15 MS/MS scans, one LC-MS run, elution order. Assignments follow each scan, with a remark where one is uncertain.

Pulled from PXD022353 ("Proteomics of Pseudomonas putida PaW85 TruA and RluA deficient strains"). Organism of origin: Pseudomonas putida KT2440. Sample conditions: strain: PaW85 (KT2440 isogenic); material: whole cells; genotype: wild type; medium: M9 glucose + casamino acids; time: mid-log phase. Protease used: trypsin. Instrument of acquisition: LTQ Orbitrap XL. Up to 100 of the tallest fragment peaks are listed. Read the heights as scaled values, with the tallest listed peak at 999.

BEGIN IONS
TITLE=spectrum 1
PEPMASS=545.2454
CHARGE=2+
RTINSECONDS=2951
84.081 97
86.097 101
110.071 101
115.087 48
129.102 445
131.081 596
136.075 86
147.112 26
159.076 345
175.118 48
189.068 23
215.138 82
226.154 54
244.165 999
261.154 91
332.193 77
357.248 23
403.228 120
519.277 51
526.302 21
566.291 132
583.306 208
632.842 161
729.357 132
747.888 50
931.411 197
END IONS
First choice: SASDYYAAGGK, 99%
Intensity explained: 54% | Protein's organism: Pseudomonas putida | Residues whose order the peaks leave open: S1-A2, S3-D4
Interpreted peaks: 84.08 K-NH3 immonium, 129.10 y1-H2O, 131.08 a2, 136.08 Y immonium, 147.11 y1, 159.08 b2, 261.15 y3, 332.19 y4, 403.23 y5, 566.29 y6, 729.36 y7, 931.41 y9

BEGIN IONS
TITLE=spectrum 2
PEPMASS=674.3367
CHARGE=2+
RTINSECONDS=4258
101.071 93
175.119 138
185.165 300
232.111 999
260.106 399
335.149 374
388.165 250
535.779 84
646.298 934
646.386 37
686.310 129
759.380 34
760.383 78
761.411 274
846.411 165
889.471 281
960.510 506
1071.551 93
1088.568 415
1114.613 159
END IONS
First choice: C(cam)VQAQDTSALVR, 99%
Intensity explained: 62% | Protein's organism: Pseudomonas putida | Residues whose order the peaks leave open: C1-V2, T7-V11
Interpreted peaks: 101.07 Q immonium, 175.12 y1, 232.11 a2, 260.11 b2, 388.17 b3, 535.78 y10-H2O^2, 646.39 y6, 761.41 y7, 889.47 y8, 960.51 y9, 1071.55 y10-NH3, 1088.57 y10

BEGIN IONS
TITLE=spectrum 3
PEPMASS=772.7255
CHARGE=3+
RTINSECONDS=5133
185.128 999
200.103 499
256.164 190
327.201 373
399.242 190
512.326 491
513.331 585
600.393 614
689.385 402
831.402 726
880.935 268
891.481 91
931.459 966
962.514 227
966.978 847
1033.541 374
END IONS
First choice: ALAQATVENGADAAAATTPTKSEK, 90%
Intensity explained: 71% | Protein's organism: Pseudomonas putida | Residues whose order the peaks leave open: A1-L2, E8-A15, P19-K24
Interpreted peaks: 185.13 b2, 200.10 int(AQ), 256.16 b3, 327.20 int(PTK), 689.39 y6, 831.40 y17^2, 880.94 y18^2, 891.48 y8, 931.46 y19^2, 962.51 y9, 966.98 y20^2

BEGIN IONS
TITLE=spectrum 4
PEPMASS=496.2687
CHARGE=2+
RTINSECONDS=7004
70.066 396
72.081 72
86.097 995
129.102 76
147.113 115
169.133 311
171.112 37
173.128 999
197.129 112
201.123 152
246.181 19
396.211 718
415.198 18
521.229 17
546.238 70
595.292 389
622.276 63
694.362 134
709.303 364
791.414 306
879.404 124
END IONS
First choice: SIPVSMMVK, 99%
Intensity explained: 89% | Protein's organism: Pseudomonas putida | Residues whose order the peaks leave open: S1-I2, S5-M7
Interpreted peaks: 70.07 P immonium, 72.08 V immonium, 86.10 L/I immonium, 129.10 y1-H2O, 147.11 y1, 169.13 int(PV-CO), 173.13 a2, 197.13 int(PV), 201.12 b2, 246.18 y2, 396.21 y7^2, 415.20 int(PVSM), 546.24 int(PVSMM), 595.29 y5, 694.36 y6, 791.41 y7

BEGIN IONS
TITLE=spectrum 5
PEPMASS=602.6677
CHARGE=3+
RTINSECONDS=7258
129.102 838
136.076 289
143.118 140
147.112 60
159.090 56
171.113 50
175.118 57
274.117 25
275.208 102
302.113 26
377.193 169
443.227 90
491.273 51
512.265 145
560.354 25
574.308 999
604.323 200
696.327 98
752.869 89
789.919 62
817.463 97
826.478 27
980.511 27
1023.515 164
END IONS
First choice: KVGVGLGTNYEQWVKK, 90%
Intensity explained: 41% | Protein's organism: Pseudomonas putida | Residues whose order the peaks leave open: K1-V2, G3-N9, E11-Q12, W13-V14
Interpreted peaks: 129.10 y1-H2O, 136.08 Y immonium, 147.11 y1, 159.09 W immonium, 275.21 y2, 560.35 y4, 789.92 y14^2, 817.46 y6, 826.48 b9, 980.51 y7

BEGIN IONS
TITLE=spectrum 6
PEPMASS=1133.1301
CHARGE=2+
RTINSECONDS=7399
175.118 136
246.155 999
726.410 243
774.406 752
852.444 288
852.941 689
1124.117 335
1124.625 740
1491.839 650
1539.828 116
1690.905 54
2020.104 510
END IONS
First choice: VLIREDLNVPVKDGVVASDAR, 60%
Interpreted peaks: 175.12 y1, 246.16 y2, 726.41 b6, 774.41 y8, 1124.12 prec-H2O^2, 1124.63 prec-NH3^2, 1491.84 b13, 1539.83 y15, 2020.10 b19

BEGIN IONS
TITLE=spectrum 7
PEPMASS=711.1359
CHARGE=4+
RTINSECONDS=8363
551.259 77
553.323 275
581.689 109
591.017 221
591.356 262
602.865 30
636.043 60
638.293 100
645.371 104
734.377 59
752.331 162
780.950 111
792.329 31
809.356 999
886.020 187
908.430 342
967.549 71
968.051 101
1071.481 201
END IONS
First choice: VTIHGVGLHGLKPPPGPLYVGNSGTSMR, 45%; or VTIHGVGLHGLKPPPGPIYVGNSGTSMR, 45%
Interpreted peaks (best match): 551.26 y5, 553.32 b17^3, 591.02 b18^3, 591.36 b18^3 iso1, 638.29 y6, 645.37 b19^3, 752.33 y7, 780.95 b16^2, 792.33 y8-NH3, 809.36 y8, 886.02 b18^2, 908.43 y9, 967.55 b19^2, 968.05 b19^2 iso1, 1071.48 y10

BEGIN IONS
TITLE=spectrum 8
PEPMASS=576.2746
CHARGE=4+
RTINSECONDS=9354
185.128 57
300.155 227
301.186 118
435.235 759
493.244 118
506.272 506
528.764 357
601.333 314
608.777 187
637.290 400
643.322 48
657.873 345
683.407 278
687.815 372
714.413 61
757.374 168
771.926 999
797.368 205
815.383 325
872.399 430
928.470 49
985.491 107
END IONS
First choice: GWFHSSLLTGC(cam)AIDNHAPYR, 99%
Intensity explained: 66% | Protein's organism: Pseudomonas putida | Residues whose order the peaks leave open: G1-L7, N15-H16, P18-R20
Interpreted peaks: 185.13 int(AI), 300.16 int(AID), 435.24 y3, 493.24 y8^2, 506.27 y4, 528.76 y9^2, 608.78 y10^2, 637.29 y11^2, 687.82 y12^2, 757.37 y6, 797.37 b7-H2O, 815.38 b7, 872.40 y7, 928.47 b8, 985.49 y8

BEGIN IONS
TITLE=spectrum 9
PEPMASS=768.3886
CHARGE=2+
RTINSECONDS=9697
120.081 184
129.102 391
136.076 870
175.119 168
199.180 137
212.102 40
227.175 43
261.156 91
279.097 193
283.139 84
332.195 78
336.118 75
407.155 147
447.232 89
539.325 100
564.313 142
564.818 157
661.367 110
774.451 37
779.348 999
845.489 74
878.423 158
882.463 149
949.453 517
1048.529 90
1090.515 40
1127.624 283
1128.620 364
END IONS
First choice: LLTC(cam)VAVPAFC(cam)ER, 99%
Intensity explained: 40% | Protein's organism: Pseudomonas putida | Residues whose order the peaks leave open: T3-C4, P8-E12
Interpreted peaks: 120.08 F immonium, 175.12 y1, 199.18 a2, 227.18 b2, 779.35 y6, 878.42 y7, 949.45 y8, 1048.53 y9
Likely also present: AGYDPNAAITLWNK (2+), giving 261.16 y2, 407.16 b4, 447.23 y3, 661.37 y5, 774.45 y6, 845.49 y7, 1127.62 y10

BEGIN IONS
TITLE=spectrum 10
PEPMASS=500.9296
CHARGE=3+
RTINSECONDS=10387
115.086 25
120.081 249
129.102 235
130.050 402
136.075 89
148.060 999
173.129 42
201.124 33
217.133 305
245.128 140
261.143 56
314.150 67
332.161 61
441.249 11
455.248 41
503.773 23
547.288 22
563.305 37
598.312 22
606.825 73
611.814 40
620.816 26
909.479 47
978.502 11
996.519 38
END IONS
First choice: KINDKYFPFSIE, 90%
Intensity explained: 85% | Protein's organism: Pseudomonas putida | Residues whose order the peaks leave open: K1-F7, F9-S10
Interpreted peaks: 120.08 F immonium, 130.05 y1-H2O, 136.08 Y immonium, 148.06 y1, 173.13 int(SI-CO), 201.12 int(SI), 217.13 int(FP-CO), 245.13 int(FP), 261.14 y2, 314.15 int(PFS-H2O), 332.16 int(PFS), 455.25 b7^2, 503.77 b8^2, 611.81 b10-H2O^2, 620.82 b10^2, 909.48 b7

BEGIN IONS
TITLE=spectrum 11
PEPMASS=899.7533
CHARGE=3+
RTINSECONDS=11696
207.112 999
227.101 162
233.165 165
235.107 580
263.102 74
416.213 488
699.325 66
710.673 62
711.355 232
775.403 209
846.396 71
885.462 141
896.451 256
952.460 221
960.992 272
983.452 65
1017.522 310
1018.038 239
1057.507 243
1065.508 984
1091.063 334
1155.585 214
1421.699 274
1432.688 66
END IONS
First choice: SFFDAPEIDGSVFIDGDHGFKPGDK, 90%
Intensity explained: 60% | Protein's organism: Pseudomonas putida | Residues whose order the peaks leave open: S1-F2, F3-A5, P6-E7, I8-V12, F13-D15, G16-D17, H18-K21, P22-K25
Interpreted peaks: 207.11 a2, 227.10 int(PE), 235.11 b2, 263.10 int(FD), 416.21 y4, 885.46 y8, 952.46 y18^2, 983.45 y9-NH3, 1057.51 y10, 1065.51 y20^2, 1432.69 y13

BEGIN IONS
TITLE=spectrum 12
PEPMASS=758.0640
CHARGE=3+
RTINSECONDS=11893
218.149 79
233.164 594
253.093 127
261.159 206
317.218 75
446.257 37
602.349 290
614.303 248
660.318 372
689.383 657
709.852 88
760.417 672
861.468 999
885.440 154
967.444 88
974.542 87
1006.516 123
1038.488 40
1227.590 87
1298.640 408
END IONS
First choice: LFGSIGTHDIADALTASGVEVAK, 90%
Intensity explained: 86% | Protein's organism: Pseudomonas putida | Residues whose order the peaks leave open: L1-F2, G3-D12, G18-V19, A22-K23
Interpreted peaks: 218.15 y2, 233.16 a2, 253.09 int(HD), 261.16 b2, 317.22 y3, 446.26 y4, 602.35 y6, 614.30 b12^2, 689.38 y7, 760.42 y8, 861.47 y9, 974.54 y10, 1006.52 y21^2, 1227.59 b12, 1298.64 b13

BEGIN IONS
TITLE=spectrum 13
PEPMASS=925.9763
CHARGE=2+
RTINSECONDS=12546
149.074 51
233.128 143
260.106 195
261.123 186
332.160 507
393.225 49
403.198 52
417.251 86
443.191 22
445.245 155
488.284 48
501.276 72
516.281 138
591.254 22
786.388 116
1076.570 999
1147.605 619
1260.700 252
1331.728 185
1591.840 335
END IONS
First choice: MQPYAIAPSILSADFAR, 90%
Intensity explained: 89% | Protein's organism: Pseudomonas putida | Residues whose order the peaks leave open: M1-Q2, P3-Y4, P8-D14, F15-R17
Interpreted peaks: 233.13 int(PY-CO), 260.11 b2, 261.12 int(PY), 332.16 int(PYA), 393.23 y3, 445.25 int(PYAI), 516.28 int(PYAIA), 591.25 b5, 1076.57 y10, 1147.61 y11, 1260.70 y12, 1331.73 y13, 1591.84 y15

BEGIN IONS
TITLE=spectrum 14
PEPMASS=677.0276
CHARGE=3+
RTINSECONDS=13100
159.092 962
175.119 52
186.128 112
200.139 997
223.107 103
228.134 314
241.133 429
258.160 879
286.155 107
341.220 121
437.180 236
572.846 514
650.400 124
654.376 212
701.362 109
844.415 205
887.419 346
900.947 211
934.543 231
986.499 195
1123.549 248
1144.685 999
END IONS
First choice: WVSYWYPLGQVVTFKR, 90%
Intensity explained: 73% | Protein's organism: Pseudomonas putida | Residues whose order the peaks leave open: W1-V2, S3-W5, P7-L8, G9-V11, V12-K15
Interpreted peaks: 159.09 W immonium, 175.12 y1, 200.14 int(QV-CO), 228.13 int(QV), 258.16 a2, 286.16 b2, 437.18 int(SYW), 572.85 y10^2, 650.40 y5, 654.38 y11^2, 934.54 y8, 1144.69 y10

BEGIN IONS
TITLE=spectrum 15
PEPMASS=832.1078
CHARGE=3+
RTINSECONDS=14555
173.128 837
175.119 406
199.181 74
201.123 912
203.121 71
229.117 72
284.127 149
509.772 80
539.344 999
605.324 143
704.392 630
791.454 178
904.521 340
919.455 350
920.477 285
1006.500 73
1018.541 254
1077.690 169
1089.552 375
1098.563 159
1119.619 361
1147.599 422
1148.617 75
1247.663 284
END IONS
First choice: RYNLEGSVVASAQGSALELINFR, 90%
Intensity explained: 34% | Protein's organism: Pseudomonas putida | Residues whose order the peaks leave open: R1-V8, S11-A12, G14-A16, E18-F22
Interpreted peaks: 175.12 y1, 509.77 b9^2, 791.45 y6, 904.52 y7, 919.46 b8, 1018.54 b9, 1089.55 b10, 1119.62 y10, 1247.66 y11